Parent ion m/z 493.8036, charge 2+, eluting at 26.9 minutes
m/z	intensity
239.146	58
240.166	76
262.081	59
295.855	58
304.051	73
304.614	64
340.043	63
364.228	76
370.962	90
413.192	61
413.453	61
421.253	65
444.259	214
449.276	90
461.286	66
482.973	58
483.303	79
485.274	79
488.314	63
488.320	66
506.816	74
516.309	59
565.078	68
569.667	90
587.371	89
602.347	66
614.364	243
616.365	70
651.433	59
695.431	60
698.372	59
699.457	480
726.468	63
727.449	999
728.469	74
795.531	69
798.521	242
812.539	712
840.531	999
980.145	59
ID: STVRIGLIQ 99%
Mods: none
Chemical formula: C43H79N13O13
Calculated mass: 985.5920 Da
Error: +0.6 ppm
Matched intensity: 64%
Backbone bonds with an ion: 6 of 8
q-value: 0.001
Taxon: Mus musculus
Measured neutral mass: 985.593 Da
Order not shown by the fragments: S1-T2, I5-G6
Marked peaks:
b_7^2	364.228
b_4	444.259
b_6	614.364
y_6	699.457
b_7	727.449
y_7	798.521
a_8	812.539
b_8	840.531

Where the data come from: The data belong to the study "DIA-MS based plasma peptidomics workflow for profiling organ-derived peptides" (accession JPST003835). The sample was sourced from Mus musculus. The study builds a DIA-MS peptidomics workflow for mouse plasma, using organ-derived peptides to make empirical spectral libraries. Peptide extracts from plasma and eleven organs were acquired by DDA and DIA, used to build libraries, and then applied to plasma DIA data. There was no protease digestion in this experiment. Measured on timsTOF HT.